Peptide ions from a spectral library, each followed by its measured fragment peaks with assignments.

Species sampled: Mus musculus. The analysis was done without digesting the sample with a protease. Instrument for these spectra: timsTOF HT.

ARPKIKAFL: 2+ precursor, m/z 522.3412
211.122 6 b2-NH3
226.159 3
228.134 3
228.144 4 b2
233.167 8
274.687 4 b5-H2O^2+
279.175 34 y2
319.217 7
334.242 3
339.232 5 b6-NH3^2+
339.745 3
347.253 3
347.738 18 b6^2+
350.215 5
352.734 3
360.749 14
365.222 11
365.741 4
369.262 14
374.258 47 b7-H2O^2+
374.442 4
374.753 6
383.260 46 b7^2+
392.744 3
398.766 9
404.280 3
408.282 3
408.783 3
421.281 17
421.771 3
421.777 3
425.767 4
434.785 5
442.798 40
442.808 6
442.814 5
443.300 50
446.788 3
447.790 25 b8-H2O^2+
448.284 11 b8-NH3^2+
451.342 3
452.308 3
453.296 28 b4
456.794 100 b8^2+
457.312 4
460.302 3
465.803 48
466.312 8
467.336 7 PKIK internal
478.303 21 y4
499.334 5
499.838 13
499.852 3
505.321 5
513.337 35 precursor-H2O^2+
514.330 6
520.357 7
538.384 45 a5
548.372 9 b5-H2O
566.380 43 b5
583.404 38
583.422 10
584.391 4
591.394 3 y5
609.418 6
616.378 4
637.419 14
638.432 3
654.432 3
654.447 3
672.402 3
677.442 5 b6-NH3
677.458 4
678.484 5
685.420 3
685.443 20 PKIKAF internal
687.427 3
694.452 3
694.472 80 b6
694.504 3
711.502 3
713.448 5
713.458 4
729.465 3
737.514 25 a7
740.458 4
747.494 16 b7-H2O
748.467 5
748.480 3 b7-NH3
756.487 6
765.509 76 b7
784.482 4
798.529 6
801.506 4
807.561 3
816.521 6
816.537 20 y7
818.543 9
912.587 3 b8
913.579 4
Reliability: confident

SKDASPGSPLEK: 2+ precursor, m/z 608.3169
216.134 9 b2
240.087 7
273.135 3
314.132 5 b3-NH3
327.180 4
331.165 19 b3
332.177 9
340.190 5 PLE internal
342.186 6
343.155 4
356.693 4
359.198 4
366.218 6
382.164 3
402.198 4 b4
414.196 3 b9^2+
430.192 4
443.219 3
452.138 3
454.189 4
458.246 5
461.248 4
471.221 3 b5-H2O
471.227 4
471.660 5
473.231 6
473.237 7
486.293 42 y4
487.310 6
487.524 4
488.284 6
489.232 16 b5
489.843 5
503.221 3
504.252 3
515.210 4
515.223 7
534.778 5
537.115 5
537.293 5
541.304 7
543.290 6
550.305 11
555.784 7 y11-H2O^2+
556.265 4
557.812 6
559.294 6
564.801 8 y11^2+
572.842 5
576.283 7
584.267 3
584.312 4
585.822 5
586.275 3 b6
586.292 4
590.233 5
590.810 7
599.304 4
599.314 19 precursor-H2O^2+
599.326 4
599.789 5 precursor-NH3^2+
610.041 4
614.368 3
616.313 5
624.342 4
630.337 3 y6
663.392 5
667.370 3
671.369 5
680.327 3
709.387 3 y7-H2O
723.372 5
726.468 4
727.214 5
727.401 100 y7
727.422 7
729.622 3
730.345 9 b8
731.336 6
731.421 5
762.298 5
797.429 3
806.497 5
814.430 37 y8
814.446 5
816.425 8
843.466 6
854.369 6
859.082 5
885.474 13 y9
885.500 10
910.361 4
940.480 3 b10
941.475 5
953.435 4
971.483 4
980.517 3
1000.496 59 y10
1000.525 5
1070.508 4
Reliability: confident

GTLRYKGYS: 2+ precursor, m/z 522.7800
193.099 7
253.167 5
266.125 7
269.114 6 y2
269.120 7
277.117 10
303.145 9
320.173 20
332.158 7
352.112 9
364.326 5
379.719 20 b7-H2O^2+
380.178 6
388.723 17 b7^2+
410.249 6 b4-H2O
411.216 8
417.199 11
419.242 13
428.252 7
431.248 7
431.750 10
432.754 14
441.749 25
447.745 10
447.753 6
449.237 13
453.124 8
454.222 14 y4
456.262 100
456.275 17
461.250 23 b8-H2O^2+
461.257 10
461.737 13 b8-NH3^2+
470.013 7
470.259 17 b8^2+
470.267 31
479.259 19
479.274 10
482.262 11
490.768 9
491.778 12
494.264 12 y8^2+
504.777 6
512.227 6
512.252 13 YKGY internal
513.778 45 precursor-H2O^2+
514.259 11 precursor-NH3^2+
514.272 11
515.771 13
529.293 5
561.348 5
561.369 8
564.339 8
573.312 7 b5-H2O
581.313 8
587.269 8
590.388 6
591.327 15 b5
597.252 7
608.343 24
609.350 25
609.376 8
617.294 7 y5
618.287 6
618.375 5
636.379 5
662.400 6
668.338 7
669.355 9
672.379 7
691.432 5 a6
697.381 7
703.413 7
705.415 7
719.401 7
719.423 74 b6
720.414 6
720.461 11
731.426 6
748.448 10 a7
756.360 8 y6-NH3
758.427 11 b7-H2O
773.878 10
776.444 31 b7
781.436 18
782.464 19
799.457 5
813.408 5
838.451 8
858.449 7
863.462 10
869.469 6
886.474 7 y7
886.489 16
888.491 7
891.423 7
911.507 8 a8
923.482 11
939.501 7 b8
957.509 6
Reliability: confident